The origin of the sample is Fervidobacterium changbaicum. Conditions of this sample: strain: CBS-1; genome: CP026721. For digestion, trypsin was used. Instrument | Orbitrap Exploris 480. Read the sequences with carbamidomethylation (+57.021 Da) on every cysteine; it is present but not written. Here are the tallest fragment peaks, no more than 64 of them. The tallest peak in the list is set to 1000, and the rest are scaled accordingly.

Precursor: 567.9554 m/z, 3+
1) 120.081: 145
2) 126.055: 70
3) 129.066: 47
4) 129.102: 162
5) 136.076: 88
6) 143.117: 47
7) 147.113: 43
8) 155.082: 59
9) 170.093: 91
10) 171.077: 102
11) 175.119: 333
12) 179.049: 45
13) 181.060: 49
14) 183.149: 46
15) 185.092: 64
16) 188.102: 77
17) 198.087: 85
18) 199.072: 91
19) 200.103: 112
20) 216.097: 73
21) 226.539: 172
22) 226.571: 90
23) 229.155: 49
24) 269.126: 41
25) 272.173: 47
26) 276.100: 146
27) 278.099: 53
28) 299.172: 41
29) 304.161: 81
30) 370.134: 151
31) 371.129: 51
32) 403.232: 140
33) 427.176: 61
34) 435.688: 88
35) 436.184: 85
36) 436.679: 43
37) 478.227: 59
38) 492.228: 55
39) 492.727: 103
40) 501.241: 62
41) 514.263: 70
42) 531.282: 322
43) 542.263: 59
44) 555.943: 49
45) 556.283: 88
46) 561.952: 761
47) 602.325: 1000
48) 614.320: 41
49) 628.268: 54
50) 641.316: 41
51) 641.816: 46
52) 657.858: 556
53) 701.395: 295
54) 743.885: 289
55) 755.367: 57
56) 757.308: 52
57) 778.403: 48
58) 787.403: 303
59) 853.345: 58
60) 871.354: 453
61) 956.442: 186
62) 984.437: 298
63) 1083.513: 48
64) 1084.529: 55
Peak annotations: 175.119 [y_1]; 304.161 [y_2]; 403.232 [y_3]; 531.282 [y_4]; 602.325 [y_5]; 701.395 [y_6]; 657.858 [y_11 2+]; 743.885 [y_13 2+]; 787.403 [y_14 2+]; 216.097 [b_2]; 501.241 [b_9 2+]; 514.263 [y_4-NH3]; 778.403 [y_14-H2O 2+]; 198.087 [b_2-H2O]; 199.072 [b_2-NH3]; 370.134 [b_4-H2O]; 628.268 [b_6-NH3]; 757.308 [b_7-NH3]; 871.354 [b_8-NH3]; 435.688 [b_8-H2O 2+]; 436.184 [b_8-NH3 2+]; 984.437 [b_9-NH3]; 492.228 [b_9-H2O 2+]; 492.727 [b_9-NH3 2+]; 1083.513 [b_10-NH3]; 641.316 [b_12-H2O 2+]; 755.367 [b_14-H2O 2+]; 188.102 [a_2]; 561.952 [parent-H2O 3+]; 200.103 [int. AQ]; 299.172 [int. VAQ]; 641.816 [b_12-H2O 2+ 13C]
Possible peptides:
  QSGDTRENLVAQVER, confident, 99%
PTMs: none
Elemental formula: C68H116N24O27
Intensity explained: 72%
Cleavages seen: 9 of 14
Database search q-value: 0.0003
From protein: Small ribosomal subunit protein uS4 (rpsD, A0ABX5QRS5)
Location: 84-98
Taxon: Fervidobacterium changbaicum
Order not fixed by the main ion series: G3-D4, T5-L9